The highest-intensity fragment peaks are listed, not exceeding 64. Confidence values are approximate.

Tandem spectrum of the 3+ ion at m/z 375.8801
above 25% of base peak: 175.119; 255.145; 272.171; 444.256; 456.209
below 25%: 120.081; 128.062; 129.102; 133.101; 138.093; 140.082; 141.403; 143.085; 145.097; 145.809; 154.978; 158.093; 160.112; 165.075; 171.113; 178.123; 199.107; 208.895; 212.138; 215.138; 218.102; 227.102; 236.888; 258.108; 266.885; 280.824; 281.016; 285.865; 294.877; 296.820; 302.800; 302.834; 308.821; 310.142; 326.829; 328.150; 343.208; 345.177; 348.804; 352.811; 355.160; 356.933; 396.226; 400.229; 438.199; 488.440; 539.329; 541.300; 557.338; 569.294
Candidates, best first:
- TPEQLITAPR (confident, 99%)
Monoisotopic mass: 1124.6190 Da
Precursor mass error: -0.4 ppm
Explained intensity: 61%
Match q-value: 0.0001
Precursor neutral mass: 1124.618 Da
Specificity: one end was not made by the enzyme
Residues the ladder does not order: T1-P2
Assignments:
175.119  y1 +R
272.171  y2 +P
343.208  y3 +A
444.256  y4 +T
557.338  y5 +I
199.107  b2 +TP
328.150  b3 +E
456.209  b4 +Q
569.294  b5 +L
158.093  y1-NH3
255.145  y2-NH3
539.329  y5-H2O
310.142  b3-H2O
438.199  b4-H2O
171.113  a2
541.300  a5
215.138  int(IT)
227.102  int(PE)
258.108  int(EQ)
355.160  int(PEQ)

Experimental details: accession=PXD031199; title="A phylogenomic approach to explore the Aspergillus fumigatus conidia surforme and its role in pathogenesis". Recorded for this sample: material: conidial surface peptides (trypsin shaving); medium: potato dextrose agar. Protease for the digest: trypsin. Spectra were acquired on Q Exactive HF.